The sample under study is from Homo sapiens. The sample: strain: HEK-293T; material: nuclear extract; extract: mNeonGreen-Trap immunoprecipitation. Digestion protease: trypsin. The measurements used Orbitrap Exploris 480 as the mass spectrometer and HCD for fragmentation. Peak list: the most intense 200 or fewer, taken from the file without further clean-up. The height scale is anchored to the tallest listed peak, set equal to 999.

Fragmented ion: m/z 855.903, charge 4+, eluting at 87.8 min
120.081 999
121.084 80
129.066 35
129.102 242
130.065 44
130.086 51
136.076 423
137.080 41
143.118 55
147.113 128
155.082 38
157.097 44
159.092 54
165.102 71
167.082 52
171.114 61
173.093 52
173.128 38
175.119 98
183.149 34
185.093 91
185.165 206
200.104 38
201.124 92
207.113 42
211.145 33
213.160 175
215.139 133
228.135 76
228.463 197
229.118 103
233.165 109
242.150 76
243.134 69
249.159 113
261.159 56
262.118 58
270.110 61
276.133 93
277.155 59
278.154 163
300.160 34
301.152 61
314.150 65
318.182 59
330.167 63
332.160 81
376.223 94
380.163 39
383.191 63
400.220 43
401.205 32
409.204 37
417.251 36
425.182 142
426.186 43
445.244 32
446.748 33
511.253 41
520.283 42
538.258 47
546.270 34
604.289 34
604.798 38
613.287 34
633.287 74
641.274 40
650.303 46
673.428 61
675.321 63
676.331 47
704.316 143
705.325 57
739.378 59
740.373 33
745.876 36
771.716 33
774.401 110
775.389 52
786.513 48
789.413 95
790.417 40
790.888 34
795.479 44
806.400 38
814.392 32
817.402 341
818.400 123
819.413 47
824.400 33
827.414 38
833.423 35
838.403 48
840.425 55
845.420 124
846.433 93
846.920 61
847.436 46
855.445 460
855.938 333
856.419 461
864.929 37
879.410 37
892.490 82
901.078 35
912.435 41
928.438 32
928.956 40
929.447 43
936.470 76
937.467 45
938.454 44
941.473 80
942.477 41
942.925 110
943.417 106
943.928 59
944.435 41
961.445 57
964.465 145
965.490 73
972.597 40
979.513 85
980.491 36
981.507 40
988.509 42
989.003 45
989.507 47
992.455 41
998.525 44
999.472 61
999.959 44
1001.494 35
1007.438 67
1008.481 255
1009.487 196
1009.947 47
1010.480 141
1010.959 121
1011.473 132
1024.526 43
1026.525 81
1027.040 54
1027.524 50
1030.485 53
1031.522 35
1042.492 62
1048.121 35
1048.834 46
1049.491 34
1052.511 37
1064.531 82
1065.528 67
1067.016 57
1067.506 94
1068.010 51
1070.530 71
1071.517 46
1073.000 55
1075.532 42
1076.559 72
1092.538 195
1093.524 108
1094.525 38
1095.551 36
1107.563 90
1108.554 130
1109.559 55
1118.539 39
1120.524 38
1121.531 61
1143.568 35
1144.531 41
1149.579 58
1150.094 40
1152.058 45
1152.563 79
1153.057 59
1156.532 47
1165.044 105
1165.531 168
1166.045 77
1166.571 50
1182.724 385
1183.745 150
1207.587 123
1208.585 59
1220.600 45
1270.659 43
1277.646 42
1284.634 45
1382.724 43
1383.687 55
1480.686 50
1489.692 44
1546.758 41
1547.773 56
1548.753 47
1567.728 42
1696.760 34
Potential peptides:
* FRCPEALFQPSFLGMESCGIHETTFNSIMK, 0.99
Modifications: none
Formula: C152H230N38O44S4
Calculated mass: 3419.5811 Da
Explained intensity: 27%
Bonds covered: 18 of 29
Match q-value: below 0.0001
What each peak is: Imm-F = 120.081; b7 = 817.402; y1-H2O = 129.102; b9 = 1092.538; y2 = 278.154; b8 = 964.465; b6 = 704.316; y1 = 147.113; y10 = 1207.587; b7 isotope = 818.400; y17 2+ = 942.925; y21 2+ = 1165.044; a7 = 789.413; a9 = 1064.531; internal-PSF = 332.160; Imm-F isotope = 121.084; y8 = 941.473; b5 = 633.287; y9 = 1070.530; a9 isotope = 1065.528; internal-PSF-H2O = 314.150; y18 2+ = 999.472; y10 isotope = 1208.585; y6 = 739.378; internal-FLG = 318.182; b6 isotope = 705.325; y7 = 840.425; y19 2+ = 1073.000; y1-NH3 = 130.086; y13 = 1480.686; b9-NH3 2+ = 538.258; y21-NH3 2+ = 1156.532; y14 = 1567.728; y8 isotope = 942.477; a7 isotope = 790.417; y9-H2O = 1052.511; b7 2+ = 409.204; y10 2+ = 604.289; y15 = 1696.760; internal-PSFL = 445.244